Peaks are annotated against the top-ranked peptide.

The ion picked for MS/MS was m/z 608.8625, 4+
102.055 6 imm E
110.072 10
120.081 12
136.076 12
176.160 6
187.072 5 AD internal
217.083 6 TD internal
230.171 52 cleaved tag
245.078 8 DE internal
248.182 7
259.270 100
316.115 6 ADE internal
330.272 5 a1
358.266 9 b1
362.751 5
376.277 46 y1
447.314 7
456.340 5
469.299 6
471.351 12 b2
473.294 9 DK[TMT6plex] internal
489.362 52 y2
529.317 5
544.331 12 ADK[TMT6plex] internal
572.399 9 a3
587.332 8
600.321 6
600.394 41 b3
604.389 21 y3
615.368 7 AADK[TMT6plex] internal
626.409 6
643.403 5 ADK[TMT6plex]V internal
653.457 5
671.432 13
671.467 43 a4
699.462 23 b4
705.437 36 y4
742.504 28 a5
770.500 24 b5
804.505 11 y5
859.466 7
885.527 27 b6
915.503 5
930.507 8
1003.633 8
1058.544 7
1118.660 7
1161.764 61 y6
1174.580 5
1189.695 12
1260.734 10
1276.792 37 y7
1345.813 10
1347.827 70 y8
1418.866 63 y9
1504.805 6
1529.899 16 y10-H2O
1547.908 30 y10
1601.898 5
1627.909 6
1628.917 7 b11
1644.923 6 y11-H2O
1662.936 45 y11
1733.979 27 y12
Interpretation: [TMT6plex]-KLEVADEAADK[TMT6plex]VTDLK[TMT6plex]
Match probability: 0.60
Competing matches: K[TMT6plex]LEVADEAADK[TMT6plex]VTDLK[TMT6plex] (0.35)
Source protein: Probable spore germination lipoprotein YhcN (yhcN, P54598)
Protein positions: 80-95
Organism: Bacillus subtilis
Neutral mass: 2431.421 Da

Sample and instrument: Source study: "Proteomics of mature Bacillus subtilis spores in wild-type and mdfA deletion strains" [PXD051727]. Sample organism: Bacillus subtilis PY79. The digesting enzyme was trypsin. MS instrument: Orbitrap Fusion.